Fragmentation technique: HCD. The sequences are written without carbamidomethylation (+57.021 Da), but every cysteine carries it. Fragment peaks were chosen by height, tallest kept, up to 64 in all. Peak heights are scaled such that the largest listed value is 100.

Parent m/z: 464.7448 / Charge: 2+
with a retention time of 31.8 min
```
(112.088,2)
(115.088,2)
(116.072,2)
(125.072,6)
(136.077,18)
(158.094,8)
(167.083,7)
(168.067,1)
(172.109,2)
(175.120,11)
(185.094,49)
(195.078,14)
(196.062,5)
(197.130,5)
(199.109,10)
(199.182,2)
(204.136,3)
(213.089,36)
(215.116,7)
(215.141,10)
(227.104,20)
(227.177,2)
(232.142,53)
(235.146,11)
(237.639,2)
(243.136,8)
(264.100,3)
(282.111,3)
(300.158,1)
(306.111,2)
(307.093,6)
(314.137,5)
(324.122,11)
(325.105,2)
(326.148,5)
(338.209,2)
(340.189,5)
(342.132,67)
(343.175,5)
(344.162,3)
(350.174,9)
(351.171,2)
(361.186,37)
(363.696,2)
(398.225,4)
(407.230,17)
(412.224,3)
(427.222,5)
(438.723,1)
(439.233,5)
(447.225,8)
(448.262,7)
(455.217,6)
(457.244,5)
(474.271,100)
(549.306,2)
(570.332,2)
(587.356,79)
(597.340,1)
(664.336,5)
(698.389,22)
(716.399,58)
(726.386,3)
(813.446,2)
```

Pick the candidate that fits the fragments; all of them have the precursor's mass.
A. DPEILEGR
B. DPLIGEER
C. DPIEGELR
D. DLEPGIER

Result: A, DPEILEGR.

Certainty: 99%
Peaks accounted for: 112.088: immonium R-17 | 158.094: y1-17 | 175.120: y1 | 185.094: a2 | 195.078: b2-18 | 199.109: int. PE-28 | 199.182: int. IL-28 | 213.089: b2 | 215.116: y2-17 | 215.141: int. EI-28 | 227.104: int. PE | 227.177: int. IL | 232.142: y2 | 237.639: y4^2 | 243.136: int. EI | 300.158: int. LEG | 314.137: a3 | 324.122: b3-18 | 340.189: int. PEI | 342.132: b3 | 343.175: y3-18 | 344.162: y3-17 | 361.186: y3 | 398.225: y7-18^2 | 407.230: y7^2 | 427.222: a4 | 455.217: b4 | 457.244: y4-17 | 474.271: y4 | 570.332: y5-17 | 587.356: y5 | 698.389: y6-18 | 716.399: y6 | 813.446: y7